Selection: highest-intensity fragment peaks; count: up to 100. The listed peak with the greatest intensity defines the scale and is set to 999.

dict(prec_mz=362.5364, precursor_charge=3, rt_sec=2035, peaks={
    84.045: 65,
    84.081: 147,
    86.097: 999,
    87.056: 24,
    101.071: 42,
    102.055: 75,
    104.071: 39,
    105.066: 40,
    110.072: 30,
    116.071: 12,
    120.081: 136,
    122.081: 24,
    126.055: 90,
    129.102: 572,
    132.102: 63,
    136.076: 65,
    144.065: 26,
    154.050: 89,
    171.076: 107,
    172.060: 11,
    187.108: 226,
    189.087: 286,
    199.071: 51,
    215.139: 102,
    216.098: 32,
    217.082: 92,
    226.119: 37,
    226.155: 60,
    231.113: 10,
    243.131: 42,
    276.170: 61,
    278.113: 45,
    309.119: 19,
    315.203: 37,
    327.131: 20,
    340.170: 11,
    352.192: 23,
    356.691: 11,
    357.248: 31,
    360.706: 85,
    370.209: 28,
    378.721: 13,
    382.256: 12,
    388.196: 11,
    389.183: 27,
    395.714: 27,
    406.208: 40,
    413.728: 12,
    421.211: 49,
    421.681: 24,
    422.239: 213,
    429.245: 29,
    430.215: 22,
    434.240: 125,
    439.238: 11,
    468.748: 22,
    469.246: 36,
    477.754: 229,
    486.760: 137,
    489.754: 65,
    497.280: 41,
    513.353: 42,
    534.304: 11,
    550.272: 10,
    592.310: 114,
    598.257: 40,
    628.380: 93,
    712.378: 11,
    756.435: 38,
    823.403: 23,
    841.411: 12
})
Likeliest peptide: IESQDRPKL
Posterior probability: 0.99
Molecular formula: C46H80N14O16; Calculated mass: 1084.5877 Da; Precursor mass error: -0.3 ppm; Matched intensity: 45%; Bonds covered: 7 of 8; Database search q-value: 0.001; Protein: Dipeptidyl peptidase 8 (DPP8, Q6V1X1); Position in protein: 40-48; Taxon: Homo sapiens; Residues whose order the peaks leave open: P7-K8
What each peak is: {"84.045": "immonium E-H2O", "84.081": "immonium K-NH3", "86.097": "immonium L/I", "101.071": "immonium Q", "102.055": "immonium E", "132.102": "y1", "215.139": "a2", "243.131": "b2", "357.248": "y3", "370.209": "y6-NH3(2+)", "378.721": "y6(2+)", "382.256": "RPK internal", "413.728": "y7-NH3(2+)", "422.239": "y7(2+)", "468.748": "b8-H2O(2+)", "469.246": "b8-NH3(2+)", "477.754": "b8(2+)", "486.760": "y8(2+)", "497.280": "DRPK internal", "513.353": "y4", "628.380": "y5", "756.435": "y6"}

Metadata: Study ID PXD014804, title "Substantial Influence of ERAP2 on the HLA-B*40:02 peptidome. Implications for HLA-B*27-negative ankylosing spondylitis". Sample origin: Homo sapiens. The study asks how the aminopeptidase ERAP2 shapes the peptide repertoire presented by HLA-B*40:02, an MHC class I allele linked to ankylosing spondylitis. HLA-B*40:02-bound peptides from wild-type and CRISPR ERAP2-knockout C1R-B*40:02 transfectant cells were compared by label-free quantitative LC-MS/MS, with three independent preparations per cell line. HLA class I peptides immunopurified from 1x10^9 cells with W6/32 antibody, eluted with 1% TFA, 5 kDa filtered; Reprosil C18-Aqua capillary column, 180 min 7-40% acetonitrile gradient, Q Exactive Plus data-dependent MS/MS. Experimental condition: strain: HMy2.C1R transfected with HLA-B*40:02; material: B lymphoblastoid cells; extract: HLA class I-bound peptides (W6/32 immunoaffinity, acid elution). The analysis was done without digesting the sample with a protease. Acquired with HCD fragmentation.